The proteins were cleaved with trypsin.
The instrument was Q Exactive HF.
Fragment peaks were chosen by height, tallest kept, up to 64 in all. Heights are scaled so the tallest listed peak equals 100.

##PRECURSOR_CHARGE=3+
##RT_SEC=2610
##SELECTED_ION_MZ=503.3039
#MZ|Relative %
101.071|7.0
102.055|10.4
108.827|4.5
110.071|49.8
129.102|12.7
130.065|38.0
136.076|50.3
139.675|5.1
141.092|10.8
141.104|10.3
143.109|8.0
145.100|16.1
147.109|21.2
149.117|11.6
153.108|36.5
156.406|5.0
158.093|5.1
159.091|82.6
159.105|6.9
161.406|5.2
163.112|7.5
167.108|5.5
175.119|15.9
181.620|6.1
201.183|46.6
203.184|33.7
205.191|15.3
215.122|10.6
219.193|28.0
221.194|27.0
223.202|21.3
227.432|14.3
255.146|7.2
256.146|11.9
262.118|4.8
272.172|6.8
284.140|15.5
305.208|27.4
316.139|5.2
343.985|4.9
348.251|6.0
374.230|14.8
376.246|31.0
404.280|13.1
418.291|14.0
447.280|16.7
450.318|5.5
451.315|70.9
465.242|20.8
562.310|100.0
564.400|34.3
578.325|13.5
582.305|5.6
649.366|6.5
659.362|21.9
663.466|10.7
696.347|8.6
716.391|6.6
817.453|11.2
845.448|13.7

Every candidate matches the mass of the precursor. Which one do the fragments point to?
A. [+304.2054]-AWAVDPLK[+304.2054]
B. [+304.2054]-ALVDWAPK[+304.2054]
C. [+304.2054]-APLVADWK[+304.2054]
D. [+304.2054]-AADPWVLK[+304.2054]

D fits best. Matched b and y ions per candidate: 3 for A, 2 for B, 2 for C and 8 for D.

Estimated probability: 0.99
Explained peaks: b3 = 562.310, imm(W) = 159.091, y1 = 451.315, y2 = 564.400, b1 = 376.246, intact tag = 305.208, b4 = 659.362, b2 = 447.280, b5 = 845.448, y3 = 663.466, a1 = 348.251